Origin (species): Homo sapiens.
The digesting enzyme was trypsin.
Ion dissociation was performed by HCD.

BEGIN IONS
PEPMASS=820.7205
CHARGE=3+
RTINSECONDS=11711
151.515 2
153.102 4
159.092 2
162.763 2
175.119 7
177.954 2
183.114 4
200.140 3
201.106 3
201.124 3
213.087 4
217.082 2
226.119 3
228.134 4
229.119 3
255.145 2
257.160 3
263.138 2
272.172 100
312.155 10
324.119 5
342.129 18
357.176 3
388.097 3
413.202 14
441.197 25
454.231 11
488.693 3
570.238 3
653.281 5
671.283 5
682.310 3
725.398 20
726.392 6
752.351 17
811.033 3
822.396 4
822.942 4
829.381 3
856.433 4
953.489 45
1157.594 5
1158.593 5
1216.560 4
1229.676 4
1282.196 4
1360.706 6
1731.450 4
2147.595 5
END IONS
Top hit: (pyro)-QTEVETVMSEVSGFPMPQLDPR
P(correct): 99%
PTMs: cyclisation to pyroglutamate on the N-terminus
Chemical formula: C106H166N26O37S2
Precursor mass error: +2.0 ppm
Share of listed intensity explained: 78%
Backbone bonds with an ion: 12 of 21
From protein: Bystin (BYSL, Q13895)
Residues: 159-180
Precursor neutral mass: 2459.140 Da
Assigned peaks:
y1 +R: 175.12
y2 +P: 272.17
y6: 725.40
y7 +M: 856.43
y8 +P: 953.49
y10 +GF: 1157.59
b2 +(pyro)-QT: 213.09
b3 +E: 342.13
b4 +V: 441.20
b5 +E: 570.24
b6 +T: 671.28
b11: 1216.56
y2-NH3: 255.15
b3-H2O: 324.12
b6-H2O: 653.28
b7-H2O: 752.35
a4: 413.20
internal TV-H2O: 183.11
internal TV: 201.12
internal SE: 217.08
internal PQ: 226.12
internal EV: 229.12
internal QLD: 357.18
internal PQLD: 454.23
y10 isotope: 1158.59